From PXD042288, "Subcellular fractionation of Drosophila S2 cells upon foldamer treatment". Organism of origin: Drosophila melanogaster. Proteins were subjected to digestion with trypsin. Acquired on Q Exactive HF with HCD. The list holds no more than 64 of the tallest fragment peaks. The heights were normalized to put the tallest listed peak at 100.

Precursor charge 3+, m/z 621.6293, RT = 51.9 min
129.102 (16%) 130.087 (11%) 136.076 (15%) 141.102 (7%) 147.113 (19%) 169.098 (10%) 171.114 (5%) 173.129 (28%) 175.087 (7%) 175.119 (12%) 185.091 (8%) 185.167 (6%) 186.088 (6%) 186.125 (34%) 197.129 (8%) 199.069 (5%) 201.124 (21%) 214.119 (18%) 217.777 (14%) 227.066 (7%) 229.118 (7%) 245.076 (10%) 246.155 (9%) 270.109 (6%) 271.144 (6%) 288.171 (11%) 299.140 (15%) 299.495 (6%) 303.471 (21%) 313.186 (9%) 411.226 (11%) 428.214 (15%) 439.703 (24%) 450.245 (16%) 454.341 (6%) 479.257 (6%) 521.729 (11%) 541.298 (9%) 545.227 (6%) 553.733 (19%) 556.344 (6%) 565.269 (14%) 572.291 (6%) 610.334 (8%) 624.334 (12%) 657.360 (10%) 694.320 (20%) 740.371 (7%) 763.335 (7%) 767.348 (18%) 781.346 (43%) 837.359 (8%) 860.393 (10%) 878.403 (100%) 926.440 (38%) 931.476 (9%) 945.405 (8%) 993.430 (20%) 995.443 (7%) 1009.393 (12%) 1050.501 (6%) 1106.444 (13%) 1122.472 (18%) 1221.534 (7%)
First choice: NVVDITVEDPSEDFQR
Posterior probability: 99%
Lower-ranked matches: none found
Share of listed intensity explained: 55%
Bond coverage: 13 of 15
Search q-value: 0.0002
Order not fixed by the main ion series: N1-V2, F14-Q15
Assigned peaks: {"y1": 175.119, "y3": 450.245, "y4": 565.269, "y5": 694.320, "y6": 781.346, "y7": 878.403, "y7²⁺": 439.703, "y8": 993.430, "y9": 1122.472, "y10": 1221.534, "b2": 214.119, "b3": 313.186, "b4": 428.214, "b5": 541.298, "y6-H2O": 763.335, "y7-H2O": 860.393, "y13-NH3²⁺": 767.348, "b6-H2O": 624.334, "a2": 186.125, "int TV-CO": 173.129, "int PS": 185.091, "int TV": 201.124, "int ED-H2O": 227.066, "int DI": 229.118, "int ED": 245.076}